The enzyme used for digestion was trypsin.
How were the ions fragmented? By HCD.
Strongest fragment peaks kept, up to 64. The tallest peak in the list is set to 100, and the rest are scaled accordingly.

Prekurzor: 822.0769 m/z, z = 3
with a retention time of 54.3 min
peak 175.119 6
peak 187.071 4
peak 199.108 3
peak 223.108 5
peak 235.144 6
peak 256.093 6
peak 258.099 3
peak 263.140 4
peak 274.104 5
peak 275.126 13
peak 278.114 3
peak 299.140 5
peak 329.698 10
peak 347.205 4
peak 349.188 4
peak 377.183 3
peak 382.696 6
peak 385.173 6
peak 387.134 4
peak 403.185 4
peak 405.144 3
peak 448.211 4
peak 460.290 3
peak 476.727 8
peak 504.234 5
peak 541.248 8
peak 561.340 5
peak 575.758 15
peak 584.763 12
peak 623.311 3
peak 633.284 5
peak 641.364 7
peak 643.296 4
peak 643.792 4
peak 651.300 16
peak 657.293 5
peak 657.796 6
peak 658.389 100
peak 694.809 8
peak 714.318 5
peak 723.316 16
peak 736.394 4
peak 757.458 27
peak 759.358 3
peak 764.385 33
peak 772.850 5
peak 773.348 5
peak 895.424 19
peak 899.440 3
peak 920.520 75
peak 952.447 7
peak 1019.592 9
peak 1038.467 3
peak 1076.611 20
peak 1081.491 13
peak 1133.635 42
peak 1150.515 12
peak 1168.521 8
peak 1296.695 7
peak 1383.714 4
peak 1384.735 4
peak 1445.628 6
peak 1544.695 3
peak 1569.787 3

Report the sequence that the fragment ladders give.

The precursor is at m/z 822.0769, its charge is 3+, and its neutral mass is 2463.209 Da.

y series, C-terminal residue first, counted from water plus a proton (19.018):
y1 175.119: +156.101 = R
y3 347.205: +172.086 = a gap that could be A + T
y4 460.290: +113.085 = L/I
y5 561.340: +101.050 = T
y6 658.389: +97.049 = P
y7 757.458: +99.069 = V
y8 920.520: +163.062 = Y
y9 1019.592: +99.072 = V
y10 1076.611: +57.019 = G
y11 1133.635: +57.024 = G
y12 1296.695: +163.060 = Y
y? 1569.787: +273.092 = a gap that could be S + W
From: last y ion; to: whole peptide (MH+); difference: 894.43 = a gap of unknown composition

b series from the N-terminal end, starting value H+ (1.007):
b2 275.126: +274.119 = a mass that would fit H + H
b3 403.185: +128.059 = Q
b4 504.234: +101.049 = T
b5 651.300: +147.066 = F
b6 764.385: +113.085 = L/I
b7 895.424: +131.039 = M
b8 952.447: +57.023 = G
b9 1081.491: +129.044 = E
b10 1168.521: +87.030 = S
b? 1445.628: +277.107 = a gap that could be N + Y
b? 1544.695: +99.067 = V

Putting the steps together: (274.119 Da)QTFLMGESYGGVYVPTL(172.086 Da)R. This is not a full sequence. Any L could be I.

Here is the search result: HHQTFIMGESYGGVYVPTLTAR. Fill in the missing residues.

The gap of 274.119 is HH, calculated 274.118.
The gap of 172.086 is TA, calculated 172.085.
Total: 2463.201 Da calculated, 2463.209 Da from the precursor.

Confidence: 0.99
Annotation: {"175.119": "y1", "187.071": "int GE", "199.108": "int PT", "235.144": "int VY-CO", "256.093": "int GES-H2O", "263.140": "int VY", "274.104": "int GES", "275.126": "b2", "278.114": "int YGG", "329.698": "y6++", "347.205": "y3", "377.183": "int QTF", "382.696": "b6++", "385.173": "b3-H2O", "403.185": "b3", "405.144": "int MGES", "448.211": "b7++", "460.290": "y4", "476.727": "b8++", "504.234": "b4", "541.248": "b9++", "561.340": "y5", "575.758": "b10-H2O++", "584.763": "b10++", "633.284": "b5-H2O", "641.364": "y6-NH3", "651.300": "b5", "657.293": "b11-H2O++", "657.796": "b11-H2O++ M+1", "658.389": "y6", "694.809": "b12++", "714.318": "b13-H2O++", "723.316": "b13++", "736.394": "a6", "757.458": "y7", "764.385": "b6", "772.850": "b14++", "773.348": "b14++ M+1", "895.424": "b7", "920.520": "y8", "952.447": "b8", "1019.592": "y9", "1076.611": "y10", "1081.491": "b9", "1133.635": "y11", "1150.515": "b10-H2O", "1168.521": "b10", "1296.695": "y12", "1445.628": "b13", "1544.695": "b14", "1569.787": "y15"}